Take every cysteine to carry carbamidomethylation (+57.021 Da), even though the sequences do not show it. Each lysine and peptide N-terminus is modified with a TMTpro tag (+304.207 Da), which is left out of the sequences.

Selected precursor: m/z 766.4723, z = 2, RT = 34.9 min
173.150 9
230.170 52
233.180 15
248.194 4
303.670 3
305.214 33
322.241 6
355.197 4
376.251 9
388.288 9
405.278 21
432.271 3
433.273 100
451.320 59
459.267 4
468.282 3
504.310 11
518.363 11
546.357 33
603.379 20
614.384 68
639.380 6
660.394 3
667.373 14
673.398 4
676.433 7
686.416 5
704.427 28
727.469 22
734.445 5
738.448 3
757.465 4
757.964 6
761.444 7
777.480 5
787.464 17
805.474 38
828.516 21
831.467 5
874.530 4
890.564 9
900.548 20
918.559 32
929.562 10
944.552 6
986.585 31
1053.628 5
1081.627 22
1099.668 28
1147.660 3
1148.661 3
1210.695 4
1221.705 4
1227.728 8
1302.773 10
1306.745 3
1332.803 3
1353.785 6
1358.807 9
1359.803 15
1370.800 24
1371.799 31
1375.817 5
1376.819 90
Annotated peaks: y1 +K = 451.320 | y2 +Y = 614.384 | y3 +I = 727.469 | y4 +T = 828.516 | y5 +T = 929.562 | y7 +VA = 1099.668 | b1 +Q = 433.273 | b3 +VA = 603.379 | b4 +T = 704.427 | b5 +T = 805.474 | b6 +I = 918.559 | b7 +Y = 1081.627 | b4-H2O = 686.416 | b5-H2O = 787.464 | b6-H2O = 900.548 | a1 = 405.278 | a4 = 676.433 | a5 = 777.480 | a6 = 890.564 | a7 = 1053.628 | prec-H2O(2+) = 757.465 | prec-NH3(2+) = 757.964 | intact tag = 305.214
Candidate: QVATTIYK
Estimated confidence: 0.75

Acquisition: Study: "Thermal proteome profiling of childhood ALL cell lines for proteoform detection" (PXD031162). Taxon: Homo sapiens. Recorded for this sample: material: cells; health: childhood B cell precursor acute lymphoblastic leukemia; extract: soluble protein after heat treatment; fraction: 56. The peptides come from proteins digested with trypsin. Spectra were recorded on Q Exactive HF using HCD fragmentation.